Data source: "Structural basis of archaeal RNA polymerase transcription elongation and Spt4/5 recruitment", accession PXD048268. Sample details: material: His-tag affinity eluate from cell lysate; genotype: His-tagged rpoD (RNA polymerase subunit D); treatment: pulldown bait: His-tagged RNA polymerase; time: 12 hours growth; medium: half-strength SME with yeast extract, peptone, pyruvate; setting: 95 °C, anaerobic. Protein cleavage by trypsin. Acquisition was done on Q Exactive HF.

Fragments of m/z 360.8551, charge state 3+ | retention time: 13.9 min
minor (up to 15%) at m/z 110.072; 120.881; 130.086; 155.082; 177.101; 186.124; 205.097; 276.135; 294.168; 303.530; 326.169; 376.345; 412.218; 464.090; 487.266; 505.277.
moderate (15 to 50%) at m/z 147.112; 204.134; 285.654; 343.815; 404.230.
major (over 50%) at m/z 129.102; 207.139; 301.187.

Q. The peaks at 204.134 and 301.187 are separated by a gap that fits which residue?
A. The interval measures 97.053 and matches proline (P), residue mass 97.053.

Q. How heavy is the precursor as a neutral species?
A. First m/z − 1.00728, then × 3: 1079.543 Da.

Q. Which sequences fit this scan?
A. KGFAM(ox)TQPGK [0.99]

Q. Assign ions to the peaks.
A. y(1)-18 129.102, y(1)-17 130.086, y(1) 147.112, internal PG 155.082, internal GF-28 177.101, b(2) 186.124, y(2) 204.134, internal GF 205.097, b(5)^2+ 276.135, y(3) 301.187, b(4) 404.230, y(4)-17 412.218, b(5)-64 487.266

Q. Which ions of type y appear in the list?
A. y1, y2 and y3.